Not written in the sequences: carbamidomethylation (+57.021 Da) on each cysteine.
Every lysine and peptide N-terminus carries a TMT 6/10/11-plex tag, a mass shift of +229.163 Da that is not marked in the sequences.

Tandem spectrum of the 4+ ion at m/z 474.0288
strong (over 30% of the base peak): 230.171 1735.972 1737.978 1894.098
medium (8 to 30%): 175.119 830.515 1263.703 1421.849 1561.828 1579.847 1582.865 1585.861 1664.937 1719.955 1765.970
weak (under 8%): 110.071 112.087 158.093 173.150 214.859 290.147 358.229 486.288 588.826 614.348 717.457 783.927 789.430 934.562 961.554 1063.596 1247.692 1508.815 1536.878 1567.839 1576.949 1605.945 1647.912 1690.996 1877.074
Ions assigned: 112.087 (immonium R-NH3), 158.093 (y1-NH3), 175.119 (y1), 230.171 (intact tag), 358.229 (b1), 588.826 (b6++), 717.457 (y4), 830.515 (b3), 961.554 (b4), 1063.596 (y7), 1247.692 (b7)
Leading candidate: QDKMTNAKNR (confidence 90%)
Monoisotopic mass: 1892.0871 Da | Matched intensity: 20% | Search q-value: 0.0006 | Protein's organism: Homo sapiens | Order not fixed by the main ion series: D2-K3, T5-N6, K8-N9

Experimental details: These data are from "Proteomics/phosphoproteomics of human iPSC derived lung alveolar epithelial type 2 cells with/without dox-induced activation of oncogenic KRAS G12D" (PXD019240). Taxon: Homo sapiens. Conditions of this sample: strain: iPSC line with NKX2-1 GFP and SFTPC tdTomato reporters; material: iPSC-derived alveolar epithelial type 2 cells; genotype: doxycycline-inducible KRAS G12D in AAVS1; extract: whole proteome; tmt mix: doxycycline vs vehicle. The peptides come from proteins digested with trypsin. Mass spectrometer used: Q Exactive HF-X. Fragment peaks have been charge-reduced to 1+ wherever their charge could be determined.